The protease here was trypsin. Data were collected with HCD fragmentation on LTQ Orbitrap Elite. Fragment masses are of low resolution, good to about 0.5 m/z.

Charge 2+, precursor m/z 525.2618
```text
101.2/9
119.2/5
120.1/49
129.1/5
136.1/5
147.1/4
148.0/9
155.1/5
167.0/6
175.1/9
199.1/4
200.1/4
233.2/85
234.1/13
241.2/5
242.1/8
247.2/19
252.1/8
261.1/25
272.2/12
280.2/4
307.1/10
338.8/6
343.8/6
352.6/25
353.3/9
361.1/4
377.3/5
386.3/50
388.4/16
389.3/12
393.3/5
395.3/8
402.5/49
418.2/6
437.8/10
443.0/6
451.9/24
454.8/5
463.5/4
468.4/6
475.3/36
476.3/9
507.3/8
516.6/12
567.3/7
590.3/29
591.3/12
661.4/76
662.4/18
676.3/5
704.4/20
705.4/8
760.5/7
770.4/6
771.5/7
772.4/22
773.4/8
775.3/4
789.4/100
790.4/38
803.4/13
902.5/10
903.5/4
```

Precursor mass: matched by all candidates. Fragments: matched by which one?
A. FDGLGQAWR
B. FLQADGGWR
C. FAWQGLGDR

B, peptide FLQADGGWR. Matched ions (b and y): 5 for A, 12 for B and 5 for C.

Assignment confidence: 99%
Annotation: y1 175.1, y3 418.2, y4 475.3, y5 590.3, y6 661.4, y7 789.4, y7^2 395.3, y8 902.5, y8^2 451.9, b2 261.1, b3 389.3, y7-H2O 771.5, y7-NH3 772.4, y7-H2O^2 386.3, a2 233.2, prec-H2O^2 516.6, y4 13C 476.3, y5 13C 591.3, y6 13C 662.4, y7-NH3 13C 773.4, y7 13C 790.4, y8 13C 903.5